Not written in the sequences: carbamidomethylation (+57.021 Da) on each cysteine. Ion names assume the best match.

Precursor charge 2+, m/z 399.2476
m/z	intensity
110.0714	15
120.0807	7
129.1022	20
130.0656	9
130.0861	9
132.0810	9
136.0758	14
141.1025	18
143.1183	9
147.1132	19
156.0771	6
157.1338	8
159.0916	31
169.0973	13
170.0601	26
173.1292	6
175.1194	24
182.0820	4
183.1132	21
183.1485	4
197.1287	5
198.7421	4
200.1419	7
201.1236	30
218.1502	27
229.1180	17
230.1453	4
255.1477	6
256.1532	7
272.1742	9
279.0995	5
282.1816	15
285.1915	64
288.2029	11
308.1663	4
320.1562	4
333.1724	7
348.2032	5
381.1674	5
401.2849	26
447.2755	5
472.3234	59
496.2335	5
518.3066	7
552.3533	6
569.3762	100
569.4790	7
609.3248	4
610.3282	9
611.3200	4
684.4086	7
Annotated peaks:
y1 +R: 175.12
y2 +L: 288.20
y3 +I: 401.28
y4 +A: 472.32
y5 +P: 569.38
y5 2+: 285.19
y6 +D: 684.41
b2 +ID: 229.12
y5-NH3: 552.35
a2: 201.12
internal PA-CO: 141.10
internal PA: 169.10
internal PAI: 282.18
Rank 1: IDPAILR
Estimated confidence: 60%
Not ruled out: LDPALLR (30%); LDPALIR (5%)
The I/L forms fit the peaks equally well.
Neutral mass: 796.481 Da

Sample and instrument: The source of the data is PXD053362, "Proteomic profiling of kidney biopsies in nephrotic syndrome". This sample is of Homo sapiens origin. Recorded for this sample: material: laser-microdissected kidney biopsy tissue (FFPE); clinical group: idiopathic nephrotic syndrome. Digest: trypsin. Instrument used: Orbitrap Exploris 480. Fragmentation used: HCD.